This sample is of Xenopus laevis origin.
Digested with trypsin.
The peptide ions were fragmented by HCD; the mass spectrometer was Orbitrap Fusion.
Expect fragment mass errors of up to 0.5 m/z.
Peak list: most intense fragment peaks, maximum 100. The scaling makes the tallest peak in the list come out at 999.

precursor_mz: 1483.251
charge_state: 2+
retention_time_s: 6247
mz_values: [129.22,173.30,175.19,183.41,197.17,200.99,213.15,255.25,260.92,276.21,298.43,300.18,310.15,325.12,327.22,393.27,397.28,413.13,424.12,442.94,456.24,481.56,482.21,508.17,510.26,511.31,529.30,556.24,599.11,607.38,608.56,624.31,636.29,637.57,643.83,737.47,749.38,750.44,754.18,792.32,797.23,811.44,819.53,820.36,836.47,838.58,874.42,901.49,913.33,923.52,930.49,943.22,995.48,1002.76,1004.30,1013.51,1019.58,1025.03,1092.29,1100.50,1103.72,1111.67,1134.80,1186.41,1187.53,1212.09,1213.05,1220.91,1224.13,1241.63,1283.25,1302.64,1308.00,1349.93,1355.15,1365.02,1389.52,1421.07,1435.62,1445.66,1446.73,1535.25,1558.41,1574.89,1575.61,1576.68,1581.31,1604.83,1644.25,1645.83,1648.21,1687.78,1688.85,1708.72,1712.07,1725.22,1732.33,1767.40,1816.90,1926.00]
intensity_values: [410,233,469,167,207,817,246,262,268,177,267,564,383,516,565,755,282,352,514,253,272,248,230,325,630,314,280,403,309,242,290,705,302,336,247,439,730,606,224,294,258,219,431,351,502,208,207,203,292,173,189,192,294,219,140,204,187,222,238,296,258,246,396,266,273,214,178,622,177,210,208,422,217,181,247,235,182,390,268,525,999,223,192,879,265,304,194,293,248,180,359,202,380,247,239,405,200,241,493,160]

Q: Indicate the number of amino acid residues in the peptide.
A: Residue count: 27.

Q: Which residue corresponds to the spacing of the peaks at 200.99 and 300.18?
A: The distance between the peaks is 99.19, which fits the residue mass of valine (V), 99.07.

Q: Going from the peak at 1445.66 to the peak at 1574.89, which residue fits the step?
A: The gap is 129.23, which matches glutamate (E), residue mass 129.04.

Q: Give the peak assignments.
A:
ion	m/z
y1	175.19
y3	393.27
y4	508.17
y5	636.29
y6	749.38
y8	1013.51
y9	1100.50
y10	1187.53
y13	1445.66
y14	1574.89
y15	1687.78
b2	200.99
b3	300.18
b4	413.13
b6	624.31
b7	737.47
b8	836.47
y8-H2O	995.48
b5-NH3	510.26
b6-NH3	607.38
b8-NH3	819.53
b10-H2O	1019.58

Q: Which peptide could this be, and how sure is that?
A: AEVLNPLVNSIQLEGSNSSTYIQDAFR (secure)

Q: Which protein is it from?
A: protein NOXP20 isoform X1 (fam114a1.L, A0A1L8HTP8), residues 480 to 506.

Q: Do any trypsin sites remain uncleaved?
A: None present.